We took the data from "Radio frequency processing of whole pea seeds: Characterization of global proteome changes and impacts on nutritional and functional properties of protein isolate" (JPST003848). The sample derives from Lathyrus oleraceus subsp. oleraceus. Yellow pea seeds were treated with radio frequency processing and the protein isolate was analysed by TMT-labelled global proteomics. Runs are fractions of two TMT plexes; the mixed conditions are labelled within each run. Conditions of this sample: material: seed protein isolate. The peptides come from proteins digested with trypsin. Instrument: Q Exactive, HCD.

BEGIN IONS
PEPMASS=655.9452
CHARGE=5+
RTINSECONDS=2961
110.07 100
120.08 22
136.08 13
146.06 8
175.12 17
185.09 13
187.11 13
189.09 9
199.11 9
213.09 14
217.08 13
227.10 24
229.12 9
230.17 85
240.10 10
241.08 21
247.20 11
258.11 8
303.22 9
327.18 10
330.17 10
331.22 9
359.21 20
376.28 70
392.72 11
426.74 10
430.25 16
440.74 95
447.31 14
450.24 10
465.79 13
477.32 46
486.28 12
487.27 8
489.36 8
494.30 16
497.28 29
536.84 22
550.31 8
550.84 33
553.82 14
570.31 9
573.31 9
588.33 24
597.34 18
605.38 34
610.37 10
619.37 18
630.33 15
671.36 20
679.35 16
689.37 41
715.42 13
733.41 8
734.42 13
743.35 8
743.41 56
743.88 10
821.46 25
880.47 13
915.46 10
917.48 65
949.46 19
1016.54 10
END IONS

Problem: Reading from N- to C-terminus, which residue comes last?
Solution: Lysine (K).

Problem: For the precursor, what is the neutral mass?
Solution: 3274.690 Da = 5 × (m/z − 1.00728).

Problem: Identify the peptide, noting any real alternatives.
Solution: [+229.1629]-VEDGLHIISPELQEEEEQSHSQRK[+229.1629]
Estimated confidence: 98%
Other possibilities: none close

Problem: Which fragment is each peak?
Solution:
110.07,imm. H
230.17,cleaved tag
376.28,y1
440.74,b6^2+
486.28,y6^2+
497.28,b7^2+
550.31,y7^2+
553.82,b8^2+
573.31,b3
597.34,b9^2+
630.33,b4
679.35,y9^2+
715.42,a5
743.41,b5
743.88,y10^2+
880.47,b6

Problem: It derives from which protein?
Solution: Legumin B (LEGB, P14594, Pisum sativum), residues 40 to 63 (not unique: other genes encoding it, 2).

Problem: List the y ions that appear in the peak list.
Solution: y1, y6, y7, y9 and y10.

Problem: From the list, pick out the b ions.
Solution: b3, b4, b5, b6, b7, b8 and b9.

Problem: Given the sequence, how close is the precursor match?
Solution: Calc. m/z 655.9440, error +1.9 ppm.